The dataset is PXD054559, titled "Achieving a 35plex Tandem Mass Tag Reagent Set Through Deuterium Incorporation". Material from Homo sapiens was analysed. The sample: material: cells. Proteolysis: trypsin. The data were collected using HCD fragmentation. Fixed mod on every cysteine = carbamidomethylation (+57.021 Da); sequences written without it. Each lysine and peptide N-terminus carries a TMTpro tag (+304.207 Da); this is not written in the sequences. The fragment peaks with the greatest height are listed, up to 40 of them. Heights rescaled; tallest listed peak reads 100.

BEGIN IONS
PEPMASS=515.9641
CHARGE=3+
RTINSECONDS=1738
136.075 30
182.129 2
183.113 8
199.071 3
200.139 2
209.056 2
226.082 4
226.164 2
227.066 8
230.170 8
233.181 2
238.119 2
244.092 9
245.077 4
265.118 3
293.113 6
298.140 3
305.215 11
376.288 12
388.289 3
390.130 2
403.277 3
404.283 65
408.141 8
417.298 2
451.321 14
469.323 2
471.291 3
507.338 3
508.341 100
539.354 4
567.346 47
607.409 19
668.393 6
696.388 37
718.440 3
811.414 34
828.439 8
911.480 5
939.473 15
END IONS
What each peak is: [(451.321, "y1 +K"), (226.164, "y1²⁺"), (508.341, "y2 +G"), (607.409, "y3 +V"), (404.283, "b1 +V"), (567.346, "b2 +Y"), (696.388, "b3 +E"), (811.414, "b4 +D"), (939.473, "b5 +Q"), (718.440, "y4-NH3"), (376.288, "a1"), (539.354, "a2"), (668.393, "a3"), (911.480, "a5"), (227.066, "internal ED-H2O"), (244.092, "internal DQ"), (245.077, "internal ED"), (265.118, "internal YE-CO"), (293.113, "internal YE"), (390.130, "internal YED-H2O"), (408.141, "internal YED"), (136.075, "Y immonium"), (305.215, "tag ion")]
Suggested sequence: VYEDQVGK
Confidence in the match: 99%
Calculated monoisotopic mass: 1544.8696 Da
Mass error: +0.6 ppm
Protein: ER membrane protein complex subunit 1 (EMC1, Q8N766)
Location: 22-29
Species: Homo sapiens
Peptide ends: one end was not made by the enzyme
Order not fixed by the main ion series: none